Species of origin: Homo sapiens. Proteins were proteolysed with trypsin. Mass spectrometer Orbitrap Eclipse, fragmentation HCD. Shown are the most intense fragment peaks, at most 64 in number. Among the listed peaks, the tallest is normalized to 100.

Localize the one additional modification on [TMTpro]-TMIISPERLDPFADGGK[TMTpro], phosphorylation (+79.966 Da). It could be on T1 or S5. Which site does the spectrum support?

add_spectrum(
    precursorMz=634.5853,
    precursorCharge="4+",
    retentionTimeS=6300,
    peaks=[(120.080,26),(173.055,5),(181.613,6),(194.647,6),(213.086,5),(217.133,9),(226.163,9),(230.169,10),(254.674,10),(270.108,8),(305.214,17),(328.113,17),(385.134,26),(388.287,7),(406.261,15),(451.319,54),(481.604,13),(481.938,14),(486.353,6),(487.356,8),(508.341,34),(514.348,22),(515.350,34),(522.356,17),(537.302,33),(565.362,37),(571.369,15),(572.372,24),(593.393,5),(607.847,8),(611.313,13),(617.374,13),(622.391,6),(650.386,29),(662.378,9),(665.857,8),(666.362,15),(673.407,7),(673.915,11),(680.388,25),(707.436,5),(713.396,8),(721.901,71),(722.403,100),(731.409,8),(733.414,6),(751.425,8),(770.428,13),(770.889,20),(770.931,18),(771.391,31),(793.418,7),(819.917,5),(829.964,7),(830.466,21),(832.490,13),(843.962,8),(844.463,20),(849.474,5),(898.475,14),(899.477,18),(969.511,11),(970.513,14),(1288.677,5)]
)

The signal assigned to b1 at 406.261, b2 at 537.302 and b3 at 650.386 is compatible with S5 and not with T1. Localized to S5: [TMTpro]-TMIIS[Phospho]PERLDPFADGGK[TMTpro].

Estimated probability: 99%
Ions assigned: 722.403 [b10-H3PO4^2+ isotope], 721.901 [b10-H3PO4^2+], 451.319 [y1], 565.362 [y3], 508.341 [y2], 537.302 [b2], 771.391 [b10^2+ isotope], 650.386 [b3], 120.080 [imm F], 680.388 [y4], 770.889 [b10^2+], 770.931 [b11-H3PO4^2+ isotope], 305.214 [intact tag], 406.261 [b1], 770.428 [b11-H3PO4^2+], 611.313 [internal PERLD], 832.490 [b5-H3PO4], 254.674 [y2^2+], 226.163 [y1^2+], 662.378 [y4-H2O], 843.962 [b12-H3PO4^2+], 751.425 [y5], 607.847 [b8-H3PO4^2+], 622.391 [a3], 733.414 [y5-H2O], 173.055 [internal DG], 213.086 [internal DP]